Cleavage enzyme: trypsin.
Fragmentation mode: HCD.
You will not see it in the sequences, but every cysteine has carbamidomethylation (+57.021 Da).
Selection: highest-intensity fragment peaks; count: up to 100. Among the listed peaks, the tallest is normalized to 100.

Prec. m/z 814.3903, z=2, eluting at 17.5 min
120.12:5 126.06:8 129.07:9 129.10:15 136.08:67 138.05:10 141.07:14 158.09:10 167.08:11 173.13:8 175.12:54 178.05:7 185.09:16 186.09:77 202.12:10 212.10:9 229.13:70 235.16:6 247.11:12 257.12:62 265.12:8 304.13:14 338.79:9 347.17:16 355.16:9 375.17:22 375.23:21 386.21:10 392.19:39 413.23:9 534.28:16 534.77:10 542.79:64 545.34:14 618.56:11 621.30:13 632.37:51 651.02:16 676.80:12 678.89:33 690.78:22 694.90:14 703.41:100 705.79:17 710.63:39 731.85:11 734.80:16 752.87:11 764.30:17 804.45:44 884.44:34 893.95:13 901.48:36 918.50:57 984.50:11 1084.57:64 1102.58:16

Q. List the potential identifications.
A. {"AGDAYTMNTASAVTVR": "very strong, 99%"}

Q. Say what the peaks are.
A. {"b2": 129.07, "immonium Y": 136.08, "y1-17": 158.09, "y1": 175.12, "y3": 375.23, "y5": 545.34, "y6": 632.37, "y7": 703.41, "y8": 804.45, "y9-17": 901.48, "y9": 918.50}

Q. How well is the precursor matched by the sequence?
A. With a calculated m/z of 814.3909, the error comes to -0.7 ppm.

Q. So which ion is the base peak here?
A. m/z 703.41 is y7: the last 7 residues (ASAVTVR), charge 1+.

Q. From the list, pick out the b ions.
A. b2.